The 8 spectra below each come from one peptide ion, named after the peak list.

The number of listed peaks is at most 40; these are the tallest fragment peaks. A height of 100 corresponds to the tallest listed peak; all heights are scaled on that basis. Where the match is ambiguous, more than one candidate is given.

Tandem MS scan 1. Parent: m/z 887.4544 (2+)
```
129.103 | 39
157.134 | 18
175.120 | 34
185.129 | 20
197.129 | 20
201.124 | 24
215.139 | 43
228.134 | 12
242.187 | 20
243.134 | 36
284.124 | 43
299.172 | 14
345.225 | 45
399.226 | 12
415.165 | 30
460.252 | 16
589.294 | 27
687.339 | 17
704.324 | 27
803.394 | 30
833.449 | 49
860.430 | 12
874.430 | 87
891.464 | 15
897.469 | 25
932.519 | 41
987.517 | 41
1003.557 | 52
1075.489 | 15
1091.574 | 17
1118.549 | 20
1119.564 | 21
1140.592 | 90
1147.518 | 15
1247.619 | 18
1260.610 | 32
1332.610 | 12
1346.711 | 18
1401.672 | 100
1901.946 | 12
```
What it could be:
  AINEN(+0.98)DLAVTSVLSGNR - 0.85
Ion assignments: {"157.134": "a2", "175.120": "y1", "185.129": "b2", "299.172": "b3", "399.226": "internal DLAV", "833.449": "y8", "932.519": "y9", "1003.557": "y10"}

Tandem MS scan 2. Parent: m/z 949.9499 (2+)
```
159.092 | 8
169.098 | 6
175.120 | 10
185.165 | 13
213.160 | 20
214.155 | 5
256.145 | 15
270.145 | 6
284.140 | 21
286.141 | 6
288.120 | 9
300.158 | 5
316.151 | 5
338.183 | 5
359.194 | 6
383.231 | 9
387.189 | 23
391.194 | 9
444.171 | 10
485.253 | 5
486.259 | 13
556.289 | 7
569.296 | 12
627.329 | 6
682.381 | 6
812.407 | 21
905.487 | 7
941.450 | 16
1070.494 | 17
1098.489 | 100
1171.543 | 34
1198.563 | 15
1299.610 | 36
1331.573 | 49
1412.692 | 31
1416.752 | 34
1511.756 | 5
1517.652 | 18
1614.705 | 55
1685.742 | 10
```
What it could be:
  IVAPWC(+57.02)TEEGQAAFYR as its M+1 isotope - 0.99
Ion assignments: {"159.092": "W immonium", "169.098": "internal AP", "175.120": "y1", "185.165": "a2", "213.160": "b2", "256.145": "internal PW-CO", "284.140": "internal PW", "338.183": "y2", "444.171": "internal PWC(+57.02)", "485.253": "y3", "556.289": "y4", "627.329": "y5", "812.407": "y7", "941.450": "y8", "1070.494": "y9", "1171.543": "y10", "1331.573": "y11", "1517.652": "y12", "1614.705": "y13", "1685.742": "y14"}

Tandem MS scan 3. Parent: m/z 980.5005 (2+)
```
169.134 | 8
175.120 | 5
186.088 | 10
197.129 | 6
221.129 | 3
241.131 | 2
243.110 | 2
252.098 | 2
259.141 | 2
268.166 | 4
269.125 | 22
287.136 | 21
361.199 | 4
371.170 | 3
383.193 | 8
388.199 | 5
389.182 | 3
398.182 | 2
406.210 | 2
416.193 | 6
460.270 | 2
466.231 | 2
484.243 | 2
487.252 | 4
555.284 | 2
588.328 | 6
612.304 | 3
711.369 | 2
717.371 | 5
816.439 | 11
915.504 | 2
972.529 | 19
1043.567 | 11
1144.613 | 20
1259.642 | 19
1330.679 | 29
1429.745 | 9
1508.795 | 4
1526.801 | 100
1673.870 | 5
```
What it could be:
  ANTFPVADTAGVVEQVWR - 0.99
Ion assignments: {"169.134": "internal PV-CO", "175.120": "y1", "186.088": "b2", "197.129": "internal PV", "259.141": "a3", "268.166": "internal PVA", "269.125": "b3-H2O", "287.136": "b3", "361.199": "y2", "383.193": "internal PVAD", "416.193": "b4-H2O", "460.270": "y3", "484.243": "internal PVADT", "588.328": "y4", "717.371": "y5", "816.439": "y6", "915.504": "y7", "972.529": "y8", "1043.567": "y9", "1144.613": "y10", "1259.642": "y11", "1330.679": "y12", "1429.745": "y13", "1508.795": "y14-H2O", "1526.801": "y14", "1673.870": "y15"}

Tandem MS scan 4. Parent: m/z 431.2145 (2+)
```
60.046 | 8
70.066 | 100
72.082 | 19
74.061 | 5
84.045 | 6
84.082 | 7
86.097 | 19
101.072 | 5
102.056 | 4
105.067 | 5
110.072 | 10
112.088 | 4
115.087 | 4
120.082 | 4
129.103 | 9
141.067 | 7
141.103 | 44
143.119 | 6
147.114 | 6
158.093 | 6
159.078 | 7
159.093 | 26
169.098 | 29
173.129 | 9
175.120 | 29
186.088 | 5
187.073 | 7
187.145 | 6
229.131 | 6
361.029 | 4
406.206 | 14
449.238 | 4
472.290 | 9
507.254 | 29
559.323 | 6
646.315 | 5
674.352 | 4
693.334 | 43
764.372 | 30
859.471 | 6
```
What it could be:
  PAWTGSSR - 0.90
Ion assignments: {"60.046": "S immonium", "70.066": "P immonium", "74.061": "T immonium", "112.088": "R-NH3 immonium", "141.067": "internal TG-H2O", "141.103": "a2", "158.093": "y1-NH3", "159.078": "internal TG", "159.093": "W immonium", "169.098": "b2", "175.120": "y1", "406.206": "y4", "507.254": "y5", "693.334": "y6", "764.372": "y7"}

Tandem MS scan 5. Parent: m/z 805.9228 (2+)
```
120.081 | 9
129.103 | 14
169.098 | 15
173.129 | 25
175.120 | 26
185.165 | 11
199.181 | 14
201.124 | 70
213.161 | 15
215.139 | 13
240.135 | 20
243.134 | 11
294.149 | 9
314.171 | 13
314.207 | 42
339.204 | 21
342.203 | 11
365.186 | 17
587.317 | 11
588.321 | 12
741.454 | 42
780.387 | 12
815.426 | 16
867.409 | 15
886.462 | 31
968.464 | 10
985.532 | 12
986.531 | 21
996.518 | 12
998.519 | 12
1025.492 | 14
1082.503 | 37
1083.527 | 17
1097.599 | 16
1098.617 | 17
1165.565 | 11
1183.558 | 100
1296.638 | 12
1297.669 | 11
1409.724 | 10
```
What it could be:
  TVLITGGTSGMGFAAAR as its M+1 isotope - 0.99
Ion assignments: {"120.081": "F immonium", "173.129": "a2", "175.120": "y1", "185.165": "internal VL-CO", "201.124": "b2", "213.161": "internal VL", "215.139": "internal IT", "314.207": "b3", "780.387": "y8", "867.409": "y9", "968.464": "y10", "1025.492": "y11", "1082.503": "y12", "1183.558": "y13", "1296.638": "y14", "1409.724": "y15"}

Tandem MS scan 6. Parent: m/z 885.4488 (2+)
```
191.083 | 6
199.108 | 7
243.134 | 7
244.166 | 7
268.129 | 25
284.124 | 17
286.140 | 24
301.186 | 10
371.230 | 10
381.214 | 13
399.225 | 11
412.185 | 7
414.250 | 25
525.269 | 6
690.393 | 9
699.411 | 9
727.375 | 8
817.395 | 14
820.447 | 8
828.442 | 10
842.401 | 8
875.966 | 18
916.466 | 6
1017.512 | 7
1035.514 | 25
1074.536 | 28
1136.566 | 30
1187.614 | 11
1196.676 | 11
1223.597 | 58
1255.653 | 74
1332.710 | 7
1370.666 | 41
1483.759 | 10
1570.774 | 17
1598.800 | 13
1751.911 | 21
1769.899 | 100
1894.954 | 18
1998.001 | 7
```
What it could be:
  PTSIFSTSEEYLPAAR as its M+1 isotope - 0.90
Ion assignments: {"199.108": "b2", "268.129": "b3-H2O", "286.140": "b3", "371.230": "a4", "381.214": "b4-H2O", "399.225": "b4", "414.250": "y4", "690.393": "y6", "1017.512": "y9-H2O", "1035.514": "y9", "1136.566": "y10", "1223.597": "y11", "1370.666": "y12", "1483.759": "y13", "1570.774": "y14"}

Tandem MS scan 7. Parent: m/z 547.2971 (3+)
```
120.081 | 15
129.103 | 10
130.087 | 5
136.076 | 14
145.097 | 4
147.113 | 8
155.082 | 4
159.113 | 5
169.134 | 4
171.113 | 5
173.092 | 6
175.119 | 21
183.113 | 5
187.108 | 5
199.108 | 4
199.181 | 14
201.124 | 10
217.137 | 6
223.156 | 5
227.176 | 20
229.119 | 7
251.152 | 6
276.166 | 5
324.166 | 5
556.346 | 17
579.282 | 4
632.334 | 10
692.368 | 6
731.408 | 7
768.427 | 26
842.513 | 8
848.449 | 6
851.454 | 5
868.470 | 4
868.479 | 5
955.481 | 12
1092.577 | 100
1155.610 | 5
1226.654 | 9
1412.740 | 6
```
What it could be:
  AGVSVATVSHVLNETR - 0.99
Ion assignments: {"175.119": "y1", "276.166": "y2", "632.334": "y5", "731.408": "y6", "851.454": "y7-NH3", "868.470": "y7", "955.481": "y8", "1155.610": "y10", "1226.654": "y11", "1412.740": "y13"}

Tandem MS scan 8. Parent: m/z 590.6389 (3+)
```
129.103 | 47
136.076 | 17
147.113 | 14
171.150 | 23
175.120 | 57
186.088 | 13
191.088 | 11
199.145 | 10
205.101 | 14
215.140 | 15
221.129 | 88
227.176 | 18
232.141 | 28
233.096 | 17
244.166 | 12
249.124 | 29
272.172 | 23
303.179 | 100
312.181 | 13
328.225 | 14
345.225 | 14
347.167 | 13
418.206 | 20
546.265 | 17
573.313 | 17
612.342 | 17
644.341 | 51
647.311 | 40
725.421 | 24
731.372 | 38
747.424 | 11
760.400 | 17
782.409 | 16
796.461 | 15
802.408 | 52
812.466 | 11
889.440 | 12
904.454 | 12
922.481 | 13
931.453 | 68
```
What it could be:
  VVGKDPEGVEITAQN(+0.98)GR - 0.98
Ion assignments: {"171.150": "a2", "175.120": "y1", "199.145": "b2", "232.141": "y2", "347.167": "y3", "546.265": "y5", "647.311": "y6", "760.400": "y7", "782.409": "b8", "889.440": "y8"}

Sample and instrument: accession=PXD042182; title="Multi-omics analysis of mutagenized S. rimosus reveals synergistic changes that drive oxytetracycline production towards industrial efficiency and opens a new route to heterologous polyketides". The sample analysed here came from Streptomyces rimosus subsp. rimosus. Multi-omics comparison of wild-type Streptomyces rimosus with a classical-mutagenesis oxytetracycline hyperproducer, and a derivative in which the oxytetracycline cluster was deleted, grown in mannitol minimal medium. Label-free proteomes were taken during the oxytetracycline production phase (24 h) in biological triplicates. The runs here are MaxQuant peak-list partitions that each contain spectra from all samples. The peptides come from proteins digested with trypsin. Run on Q Exactive HF. Peaks come from MaxQuant's processed lists, in which most multiply charged fragments are given as 1+.